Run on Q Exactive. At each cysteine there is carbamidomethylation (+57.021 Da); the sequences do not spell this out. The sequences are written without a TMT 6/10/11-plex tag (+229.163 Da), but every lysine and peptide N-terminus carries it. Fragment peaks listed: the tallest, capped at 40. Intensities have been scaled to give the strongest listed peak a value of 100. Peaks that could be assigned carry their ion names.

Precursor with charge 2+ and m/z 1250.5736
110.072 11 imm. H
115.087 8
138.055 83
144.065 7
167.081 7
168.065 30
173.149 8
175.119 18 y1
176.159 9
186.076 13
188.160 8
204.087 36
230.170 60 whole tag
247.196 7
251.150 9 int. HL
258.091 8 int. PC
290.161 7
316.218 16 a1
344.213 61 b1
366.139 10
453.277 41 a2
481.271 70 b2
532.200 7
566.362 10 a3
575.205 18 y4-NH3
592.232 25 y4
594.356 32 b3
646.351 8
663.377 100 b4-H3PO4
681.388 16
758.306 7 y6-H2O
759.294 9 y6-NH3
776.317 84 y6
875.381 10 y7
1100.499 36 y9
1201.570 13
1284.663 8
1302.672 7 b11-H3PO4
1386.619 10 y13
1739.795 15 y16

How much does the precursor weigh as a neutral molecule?
2499.133 Da, found by subtracting 1.00728 from the m/z and multiplying the difference by 2.

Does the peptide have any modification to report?
Yes. Present: phosphorylation on S4.

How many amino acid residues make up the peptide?
20 amino acid residues.

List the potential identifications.
NHLS(ph)PQQGGATPQVPSPCCR
Confidence: highly likely

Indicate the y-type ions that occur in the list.
y1, y4, y6, y7, y9, y13 and y16.